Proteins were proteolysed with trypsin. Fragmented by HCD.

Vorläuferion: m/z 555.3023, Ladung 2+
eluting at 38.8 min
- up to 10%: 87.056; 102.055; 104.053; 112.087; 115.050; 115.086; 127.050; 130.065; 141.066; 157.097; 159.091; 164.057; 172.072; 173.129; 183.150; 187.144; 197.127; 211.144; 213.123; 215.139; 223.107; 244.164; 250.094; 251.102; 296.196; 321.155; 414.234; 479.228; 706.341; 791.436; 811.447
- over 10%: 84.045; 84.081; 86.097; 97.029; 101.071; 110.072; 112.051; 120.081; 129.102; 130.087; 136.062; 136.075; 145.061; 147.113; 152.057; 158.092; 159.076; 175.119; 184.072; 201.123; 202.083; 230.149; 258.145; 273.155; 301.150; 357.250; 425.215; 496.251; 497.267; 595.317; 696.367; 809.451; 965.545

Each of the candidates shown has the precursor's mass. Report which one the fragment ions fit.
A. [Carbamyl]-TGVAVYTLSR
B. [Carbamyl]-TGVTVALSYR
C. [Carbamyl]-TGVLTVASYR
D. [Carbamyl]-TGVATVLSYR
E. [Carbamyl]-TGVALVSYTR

Answer: C ([Carbamyl]-TGVLTVASYR). How many b and y ions does each candidate match? 6 for A, 7 for B, 11 for C, 7 for D and 6 for E.

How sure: high, 99%
Marked peaks: y1 at 175.12; y3 at 425.22; y4 at 496.25; y5 at 595.32; y6 at 696.37; y7 at 809.45; y9 at 965.55; b1 at 145.06; b2 at 202.08; b3 at 301.15; b4 at 414.23; y1-NH3 at 158.09; y2-NH3 at 321.16; y4-NH3 at 479.23; y7-H2O at 791.44; b2-H2O at 184.07; b5-H2O at 497.27; a3 at 273.16; int. GV-CO at 129.10; int. AS-H2O at 141.07; int. GV at 157.10; int. AS at 159.08; int. TV-CO at 173.13; int. LT-CO at 187.14; int. LT-H2O at 197.13; int. TV at 201.12; int. LT at 215.14; int. SY-CO at 223.11; int. SY at 251.10; int. VAS at 258.15; Imm-L/I at 86.10; Imm-R-NH3 at 112.09; Imm-Y at 136.08